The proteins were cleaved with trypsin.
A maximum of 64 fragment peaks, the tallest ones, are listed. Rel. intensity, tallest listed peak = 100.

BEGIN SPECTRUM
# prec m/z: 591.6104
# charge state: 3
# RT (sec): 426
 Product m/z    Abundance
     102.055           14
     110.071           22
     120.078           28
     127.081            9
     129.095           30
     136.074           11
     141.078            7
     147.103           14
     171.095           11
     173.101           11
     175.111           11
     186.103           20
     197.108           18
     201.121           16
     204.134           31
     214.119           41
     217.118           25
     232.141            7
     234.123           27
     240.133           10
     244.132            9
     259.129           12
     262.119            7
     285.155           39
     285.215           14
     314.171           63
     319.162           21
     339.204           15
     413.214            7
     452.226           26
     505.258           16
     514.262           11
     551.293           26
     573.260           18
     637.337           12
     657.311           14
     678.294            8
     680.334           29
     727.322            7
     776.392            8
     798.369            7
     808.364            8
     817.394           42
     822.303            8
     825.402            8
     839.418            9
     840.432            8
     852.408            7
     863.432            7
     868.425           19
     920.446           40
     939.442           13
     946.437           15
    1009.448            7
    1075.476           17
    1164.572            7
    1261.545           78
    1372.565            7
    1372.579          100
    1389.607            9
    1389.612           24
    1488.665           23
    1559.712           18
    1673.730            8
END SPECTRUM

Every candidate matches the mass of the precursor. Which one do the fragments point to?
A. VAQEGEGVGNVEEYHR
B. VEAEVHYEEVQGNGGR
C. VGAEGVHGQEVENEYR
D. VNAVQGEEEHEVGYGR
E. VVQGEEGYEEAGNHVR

The answer is D, VNAVQGEEEHEVGYGR.

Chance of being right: 0.99
Fragment ions:
232.141	y(2) +GR
452.226	y(4) +GY
551.293	y(5) +V
680.334	y(6) +E
817.394	y(7) +H
946.437	y(8) +E
1075.476	y(9) +E
1261.545	y(11) +GE
1389.607	y(12) +Q
1488.665	y(13) +V
1559.712	y(14) +A
1673.730	y(15) +N
214.119	b(2) +VN
285.155	b(3) +A
1372.579	y(12)-NH3
102.055	E immonium
110.071	H immonium
136.074	Y immonium
Likely co-fragmented peptide: NFGSYVTHEK (2+), giving b(2) 262.119, y(3) 413.214, y(4) 514.262, y(6) 776.392, y(8) 920.446